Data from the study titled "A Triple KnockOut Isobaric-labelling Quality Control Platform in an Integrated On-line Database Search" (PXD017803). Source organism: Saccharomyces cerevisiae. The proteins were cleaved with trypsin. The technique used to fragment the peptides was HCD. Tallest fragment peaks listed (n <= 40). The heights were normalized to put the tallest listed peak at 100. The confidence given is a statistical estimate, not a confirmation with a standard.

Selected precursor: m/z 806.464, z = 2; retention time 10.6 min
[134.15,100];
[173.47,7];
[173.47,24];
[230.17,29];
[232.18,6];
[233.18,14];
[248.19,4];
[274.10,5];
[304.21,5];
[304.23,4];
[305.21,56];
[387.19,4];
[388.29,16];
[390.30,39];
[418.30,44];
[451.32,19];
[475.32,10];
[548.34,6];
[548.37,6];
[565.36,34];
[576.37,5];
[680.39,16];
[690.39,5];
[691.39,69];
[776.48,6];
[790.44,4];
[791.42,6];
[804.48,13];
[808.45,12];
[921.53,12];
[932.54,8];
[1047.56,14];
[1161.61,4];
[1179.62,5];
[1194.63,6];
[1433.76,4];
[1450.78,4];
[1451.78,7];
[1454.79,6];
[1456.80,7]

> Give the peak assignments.
- 274.10: int(GTD)
- 305.21: cleaved tag
- 387.19: int(GTDI)
- 390.30: a1+
- 418.30: b1+
- 451.32: y1+
- 475.32: b2+
- 548.34: y2-NH3+
- 548.37: a3+
- 565.36: y2+
- 576.37: b3+
- 680.39: y3+
- 691.39: b4+
- 776.48: a5+
- 790.44: y4-H2O+
- 791.42: y4-NH3+
- 804.48: b5+
- 808.45: y4+
- 921.53: y5+
- 932.54: b6+
- 1047.56: b7+
- 1161.61: b8+
- 1194.63: y8+

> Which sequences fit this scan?
(itraq8)-IGTDIQDNK(itraq8), 0.99

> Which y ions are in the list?
y1, y2, y3, y4, y5 and y8.

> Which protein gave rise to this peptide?
Farnesyl pyrophosphate synthase (ERG20, P08524), residues 255 to 263.

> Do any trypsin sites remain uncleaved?
It has none.